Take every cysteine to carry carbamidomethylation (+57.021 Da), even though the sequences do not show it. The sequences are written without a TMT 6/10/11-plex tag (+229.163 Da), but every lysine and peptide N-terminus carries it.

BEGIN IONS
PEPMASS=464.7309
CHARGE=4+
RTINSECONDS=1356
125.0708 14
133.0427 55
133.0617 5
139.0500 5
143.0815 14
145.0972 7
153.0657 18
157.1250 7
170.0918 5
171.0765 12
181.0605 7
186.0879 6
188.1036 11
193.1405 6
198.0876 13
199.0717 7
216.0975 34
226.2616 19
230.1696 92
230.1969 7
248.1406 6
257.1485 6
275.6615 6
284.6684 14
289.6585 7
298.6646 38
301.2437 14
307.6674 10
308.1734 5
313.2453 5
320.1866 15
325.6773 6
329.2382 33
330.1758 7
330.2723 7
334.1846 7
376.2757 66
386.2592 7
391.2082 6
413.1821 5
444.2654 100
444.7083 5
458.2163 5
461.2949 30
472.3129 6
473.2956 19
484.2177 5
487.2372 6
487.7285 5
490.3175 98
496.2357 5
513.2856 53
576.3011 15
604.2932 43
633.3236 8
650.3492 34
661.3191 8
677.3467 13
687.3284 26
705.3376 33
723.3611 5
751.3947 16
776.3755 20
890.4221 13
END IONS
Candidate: VDCTANTNTCNK
Certainty: 99%
Intensity explained: 65%; Bond coverage: 10 of 11; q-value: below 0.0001; Source protein: Protein disulfide-isomerase A3 (PDIA3, P30101); Residues: 83-94; Precursor neutral mass: 1854.894 Da
Fragment matches: 444.2654 = b2 | 490.3175 = y2 | 230.1696 = tag ion | 376.2757 = y1 | 133.0427 = imm. C(cam) | 604.2932 = b3 | 650.3492 = y3 | 216.0975 = NT internal | 329.2382 = b1 | 705.3376 = b4 | 687.3284 = b4-H2O | 776.3755 = b5 | 473.2956 = y2-NH3 | 751.3947 = y4 | 576.3011 = a3 | 301.2437 = a1 | 198.0876 = NT-H2O internal | 677.3467 = a4 | 890.4221 = b6 | 188.1036 = NT-CO internal | 633.3236 = y3-NH3 | 325.6773 = y3²⁺ | 186.0879 = AN internal

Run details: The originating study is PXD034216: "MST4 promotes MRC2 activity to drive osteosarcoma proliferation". The sample originates from Homo sapiens. Sample details: strain: SaOS-2; material: osteosarcoma cells; tmt mix: MST4 overexpression and empty vector control, three replicates each. Enzyme used for proteolysis: trypsin. The instrument in this experiment was Orbitrap Fusion; ions were fragmented by HCD.